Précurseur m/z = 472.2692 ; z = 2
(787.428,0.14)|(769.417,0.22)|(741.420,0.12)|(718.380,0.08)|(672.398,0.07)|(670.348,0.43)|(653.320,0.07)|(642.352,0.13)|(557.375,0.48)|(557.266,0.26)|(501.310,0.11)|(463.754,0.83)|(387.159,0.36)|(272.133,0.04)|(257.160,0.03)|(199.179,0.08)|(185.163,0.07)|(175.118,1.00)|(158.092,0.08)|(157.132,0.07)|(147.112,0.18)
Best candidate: RDDVAIVR
Estimated probability: 99%
Formula: C39H70N14O13 | Explained intensity: 88% | Measured neutral mass: 942.524 Da | Residues the ladder does not order: V4-A5
Fragment ions: 175.118 y1 +R; 557.375 y5; 672.398 y6 +D; 787.428 y7 +D; 272.133 b2 +RD; 387.159 b3 +D; 557.266 b5 +VA; 670.348 b6 +I; 769.417 b7 +V; 158.092 y1-NH3; 257.160 y2-NH3; 653.320 b6-NH3; 642.352 a6; 741.420 a7; 463.754 precursor-NH3^2

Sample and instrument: Recorded for this sample: organism: Homo sapiens; material: dental calculus (archaeological); extract: SP3 protein extraction, trypsin digest. Cleaved with trypsin. Instrument for these spectra: Q Exactive.